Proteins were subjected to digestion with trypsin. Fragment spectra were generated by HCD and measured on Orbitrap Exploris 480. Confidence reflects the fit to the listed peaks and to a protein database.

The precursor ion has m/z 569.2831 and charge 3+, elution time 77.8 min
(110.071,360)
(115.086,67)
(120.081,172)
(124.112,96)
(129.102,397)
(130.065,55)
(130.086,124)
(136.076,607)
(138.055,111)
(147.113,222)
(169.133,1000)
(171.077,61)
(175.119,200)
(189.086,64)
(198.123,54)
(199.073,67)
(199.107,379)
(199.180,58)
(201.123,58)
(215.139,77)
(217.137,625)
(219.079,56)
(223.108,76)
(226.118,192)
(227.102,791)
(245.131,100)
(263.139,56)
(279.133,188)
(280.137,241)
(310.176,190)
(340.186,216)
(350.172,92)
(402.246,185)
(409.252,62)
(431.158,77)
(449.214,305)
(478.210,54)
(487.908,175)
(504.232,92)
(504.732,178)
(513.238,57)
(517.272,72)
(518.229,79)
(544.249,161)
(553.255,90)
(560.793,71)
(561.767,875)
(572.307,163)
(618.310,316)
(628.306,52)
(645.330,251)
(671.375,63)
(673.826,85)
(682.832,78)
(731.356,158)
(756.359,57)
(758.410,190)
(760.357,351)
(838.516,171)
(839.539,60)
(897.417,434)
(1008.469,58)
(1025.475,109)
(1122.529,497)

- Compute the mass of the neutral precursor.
  Result 1704.827 Da; calc: (m/z − 1.00728) × 3.

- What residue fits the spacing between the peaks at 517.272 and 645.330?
  The gap comes to 128.058. The residue that fits is glutamine (Q), residue mass 128.059.

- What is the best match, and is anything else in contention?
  {"LMPELPQHDQDNLR": 0.99}

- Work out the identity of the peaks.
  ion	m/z
y1 +R	175.119
y3 +NL	402.246
y4 +D	517.272
y5 +Q	645.330
y6 +D	760.357
y7 +H	897.417
y7²⁺	449.214
y8 +Q	1025.475
y8²⁺	513.238
y9 +P	1122.529
y9²⁺	561.767
y10²⁺ +L	618.310
y11²⁺ +E	682.832
y12²⁺ +P	731.356
y12³⁺	487.908
b2 +LM	245.131
y5-NH3	628.306
y8-H2O²⁺	504.232
y8-NH3²⁺	504.732
y9-NH3²⁺	553.255
y11-H2O²⁺	673.826
a2	217.137
internal-PQ-CO	198.123
internal-PE-CO	199.107
internal-PQ	226.118
internal-PE	227.102
internal-PEL	340.186
imm(H)	110.071